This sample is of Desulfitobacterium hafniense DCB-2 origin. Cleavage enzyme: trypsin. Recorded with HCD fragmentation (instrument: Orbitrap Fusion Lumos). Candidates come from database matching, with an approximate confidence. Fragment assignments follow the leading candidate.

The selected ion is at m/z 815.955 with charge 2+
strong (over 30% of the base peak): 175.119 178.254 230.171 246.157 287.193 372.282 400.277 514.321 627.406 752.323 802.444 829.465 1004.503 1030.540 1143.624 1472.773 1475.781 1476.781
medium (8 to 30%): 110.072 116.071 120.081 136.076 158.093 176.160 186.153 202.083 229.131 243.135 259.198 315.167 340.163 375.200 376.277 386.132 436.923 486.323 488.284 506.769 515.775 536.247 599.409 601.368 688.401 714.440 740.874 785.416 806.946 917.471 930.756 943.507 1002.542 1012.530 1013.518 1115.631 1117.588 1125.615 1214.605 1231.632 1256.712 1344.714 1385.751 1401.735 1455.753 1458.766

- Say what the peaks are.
  y1 +R 175.119; y2 +A 246.157; y3 +E 375.200; y4 +I 488.284; y5 +L 601.368; y6 +S 688.401; y7 +N 802.444; y8 +D 917.471; y9 +S 1004.503; y10 +L 1117.588; y11 +N 1231.632; y12 +I 1344.714; b1 +[TMT6plex]-G 287.193; b2 +I 400.277; b3 +N 514.321; b4 +L 627.406; b5 +S 714.440; b6 +D 829.465; b7 +N 943.507; b8 +S 1030.540; b9 +L 1143.624; b10 +I 1256.712; b11 +E 1385.751; y1-17 158.093; y2-17 229.131; y7-17 785.416; y11-17 1214.605; b8-18 1012.530; b8-17 1013.518; b9-18 1125.615; a1 259.198; a2 372.282; a3 486.323; a4 599.409; a8 1002.542; a9 1115.631; precursor-18^2+ 806.946; int NS 202.083; int IE 243.135; int NLS 315.167; intact tag 230.171

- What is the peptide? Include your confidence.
  [TMT6plex]-GINLSDNSLIEAR - high

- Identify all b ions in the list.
  b1, b2, b3, b4, b5, b6, b7, b8, b9, b10 and b11.

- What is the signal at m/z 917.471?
  m/z 917.471 is y8: the last 8 residues (DNSLIEAR), charge 1+.

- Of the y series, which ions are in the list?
  y1, y2, y3, y4, y5, y6, y7, y8, y9, y10, y11 and y12.